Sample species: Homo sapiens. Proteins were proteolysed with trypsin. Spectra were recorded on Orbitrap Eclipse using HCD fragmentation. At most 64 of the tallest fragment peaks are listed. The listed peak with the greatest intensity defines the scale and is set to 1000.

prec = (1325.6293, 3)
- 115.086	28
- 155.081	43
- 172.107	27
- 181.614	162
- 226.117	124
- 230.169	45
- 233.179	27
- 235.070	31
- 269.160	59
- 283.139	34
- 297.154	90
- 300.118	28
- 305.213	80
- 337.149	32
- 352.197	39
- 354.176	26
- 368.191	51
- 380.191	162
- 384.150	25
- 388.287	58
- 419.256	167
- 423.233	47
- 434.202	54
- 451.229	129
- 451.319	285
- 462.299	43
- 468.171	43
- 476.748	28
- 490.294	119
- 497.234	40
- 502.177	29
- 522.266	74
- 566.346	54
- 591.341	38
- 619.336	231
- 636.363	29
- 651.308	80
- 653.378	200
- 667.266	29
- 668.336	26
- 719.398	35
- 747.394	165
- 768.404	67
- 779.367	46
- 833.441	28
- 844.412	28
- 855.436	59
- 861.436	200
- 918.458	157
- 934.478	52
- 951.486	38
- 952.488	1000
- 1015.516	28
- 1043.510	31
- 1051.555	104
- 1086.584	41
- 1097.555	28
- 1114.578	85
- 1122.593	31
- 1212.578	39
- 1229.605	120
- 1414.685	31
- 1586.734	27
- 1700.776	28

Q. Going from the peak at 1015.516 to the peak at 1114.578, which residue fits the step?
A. Gap: 99.062 | Match: valine (V) | Residue mass: 99.068

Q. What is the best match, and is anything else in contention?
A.
1. [TMTpro]-NAEQNGPVDGQGDNPGPQAAEQGTDTAVPSDSDK[TMTpro] - firm

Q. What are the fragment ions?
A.
  451.319 y(1)
  566.346 y(2)
  653.378 y(3)
  768.404 y(4)
  855.436 y(5)
  952.488 y(6)
  476.748 y(6) 2+
  1051.555 y(7)
  1122.593 y(8)
  419.256 b(1)
  490.294 b(2)
  619.336 b(3)
  747.394 b(4)
  861.436 b(5)
  918.458 b(6)
  1015.516 b(7)
  1114.578 b(8)
  1229.605 b(9)
  1414.685 b(11)
  1586.734 b(13)
  1700.776 b(14)
  934.478 y(6)-H2O
  844.412 b(5)-NH3
  1097.555 b(8)-NH3
  1212.578 b(9)-NH3
  462.299 a(2)
  591.341 a(3)
  719.398 a(4)
  833.441 a(5)
  1086.584 a(8)
  155.081 internal GP
  226.117 internal PQ
  283.139 internal GPQ
  297.154 internal PQA
  300.118 internal PSD
  354.176 internal GPQA
  368.191 internal NGPV
  380.191 internal PGPQ
  384.150 internal GDNP
  451.229 internal PGPQA
  497.234 internal PVDGQ
  502.177 internal PSDSD
  522.266 internal PGPQAA
  305.213 tag ion

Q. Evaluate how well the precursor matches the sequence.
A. Theoretical m/z = 1325.6292, thus error = 0.0 ppm.

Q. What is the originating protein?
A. Heat shock 70 kDa protein 4 (HSPA4, P34932), residues 799 to 832.

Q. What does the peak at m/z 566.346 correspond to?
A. The peak at m/z 566.346 belongs to y(2), i.e. the last 2 residues (DK), charge 1+.

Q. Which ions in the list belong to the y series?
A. y1, y2, y3, y4, y5, y6, y7 and y8.